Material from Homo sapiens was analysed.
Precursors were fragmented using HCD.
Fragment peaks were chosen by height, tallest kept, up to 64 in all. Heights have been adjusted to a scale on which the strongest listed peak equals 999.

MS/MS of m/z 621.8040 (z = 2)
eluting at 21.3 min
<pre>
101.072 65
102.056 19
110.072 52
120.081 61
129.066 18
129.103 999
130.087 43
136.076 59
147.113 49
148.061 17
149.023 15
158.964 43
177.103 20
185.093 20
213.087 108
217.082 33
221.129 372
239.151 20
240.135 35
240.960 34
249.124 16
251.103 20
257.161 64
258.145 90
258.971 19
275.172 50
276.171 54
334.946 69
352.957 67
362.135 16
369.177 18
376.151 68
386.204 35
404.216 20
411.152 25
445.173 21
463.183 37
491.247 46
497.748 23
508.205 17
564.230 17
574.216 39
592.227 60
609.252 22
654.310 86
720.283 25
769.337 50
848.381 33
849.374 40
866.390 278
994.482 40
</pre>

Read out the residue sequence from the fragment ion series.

Precursor neutral mass is 1241.593 Da (m/z 621.8040, charge state 2+).

The y ladder begins at 19.018 (water plus a proton) and is read from the C-terminus:
y1 147.113: +128.095 = K
y2 275.172: +128.059 = Q
y3 404.216: +129.044 = E
y4 491.247: +87.031 = S
y5 654.310: +163.063 = Y
y6 769.337: +115.027 = D
y7 866.390: +97.053 = P
y8 994.482: +128.092 = K
Intact peptide (MH+) less the final y ion: 248.12 = a gap (could be F + T, in either order)

Putting the steps together: (248.12 Da)KPDYSEQK. This is not a full sequence.

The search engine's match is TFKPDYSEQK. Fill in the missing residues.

248.12: TF, 248.116 by calculation
The peptide's calculated mass is 1241.593 Da.

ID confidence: firm, 99%
Explained peaks: 101.07 -> imm(Q), 102.06 -> imm(E), 120.08 -> imm(F), 129.10 -> y1-H2O+, 130.09 -> y1-NH3+, 136.08 -> imm(Y), 147.11 -> y1+, 221.13 -> a2+, 249.12 -> b2+, 257.16 -> y2-H2O+, 258.15 -> y2-NH3+, 275.17 -> y2+, 376.15 -> internal-PDY, 386.20 -> y3-H2O+, 404.22 -> y3+, 463.18 -> internal-PDYS, 491.25 -> y4+, 497.75 -> y8++, 508.21 -> internal-YSEQ, 592.23 -> internal-PDYSE, 654.31 -> y5+, 720.28 -> internal-PDYSEQ, 769.34 -> y6+, 848.38 -> y7-H2O+, 866.39 -> y7+, 994.48 -> y8+